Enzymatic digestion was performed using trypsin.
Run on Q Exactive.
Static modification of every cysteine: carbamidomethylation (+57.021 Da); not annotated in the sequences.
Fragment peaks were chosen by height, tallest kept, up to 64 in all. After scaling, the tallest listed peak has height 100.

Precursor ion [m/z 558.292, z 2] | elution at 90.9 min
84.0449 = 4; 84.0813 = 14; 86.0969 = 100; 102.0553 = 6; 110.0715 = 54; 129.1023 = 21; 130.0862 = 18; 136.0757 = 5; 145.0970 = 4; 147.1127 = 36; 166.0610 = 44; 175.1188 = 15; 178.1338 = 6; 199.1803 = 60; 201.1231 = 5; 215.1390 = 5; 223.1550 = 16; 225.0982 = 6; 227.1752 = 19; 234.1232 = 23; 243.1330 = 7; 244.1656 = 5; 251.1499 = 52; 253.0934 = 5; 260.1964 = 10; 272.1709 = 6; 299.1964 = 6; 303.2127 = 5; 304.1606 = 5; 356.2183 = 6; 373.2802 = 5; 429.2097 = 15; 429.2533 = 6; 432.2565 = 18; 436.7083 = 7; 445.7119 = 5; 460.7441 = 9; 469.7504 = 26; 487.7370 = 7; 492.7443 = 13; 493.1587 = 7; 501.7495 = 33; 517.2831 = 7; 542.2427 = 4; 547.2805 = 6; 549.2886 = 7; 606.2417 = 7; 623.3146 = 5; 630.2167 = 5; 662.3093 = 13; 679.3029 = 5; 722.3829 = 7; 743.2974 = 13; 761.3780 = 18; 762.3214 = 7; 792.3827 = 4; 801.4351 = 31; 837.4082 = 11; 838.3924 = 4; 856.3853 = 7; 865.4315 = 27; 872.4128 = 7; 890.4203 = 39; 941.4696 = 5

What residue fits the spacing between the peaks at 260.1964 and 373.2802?
The gap equals 113.0838 and corresponds to leucine or isoleucine (L/I), which has a residue mass of 113.0841.

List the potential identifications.
IHSEM(+15.99)ELIK 99%

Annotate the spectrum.
- 147.1127: y1+
- 260.1964: y2+
- 373.2802: y3+
- 865.4315: y7+
- 501.7495: y8++
- 251.1499: b2+
- 743.2974: b6+
- 856.3853: b7+
- 129.1023: y1-H2O+
- 130.0862: y1-NH3+
- 761.3780: y6-NH3+
- 801.4351: y7-CH4SO+
- 469.7504: y8-CH4SO++
- 492.7443: y8-H2O++
- 679.3029: b6-CH4SO+
- 792.3827: b7-CH4SO+
- 223.1550: a2+
- 549.2886: p-H2O++
- 215.1390: int. EL-CO
- 225.0982: int. HS
- 243.1330: int. EL
- 493.1587: int. SEM(+15.99)E
- 84.0449: E-H2O immonium
- 84.0813: K-NH3 immonium
- 86.0969: L/I immonium
- 102.0553: E immonium
- 110.0715: H immonium
Probable second peptide in the scan: LIEVDDERK [z=2] - b2+ 227.1752, y2+ 303.2127, b3+ 356.2183, y3+ 432.2565, y4+ 547.2805, y5+ 662.3093, y7+ 890.4203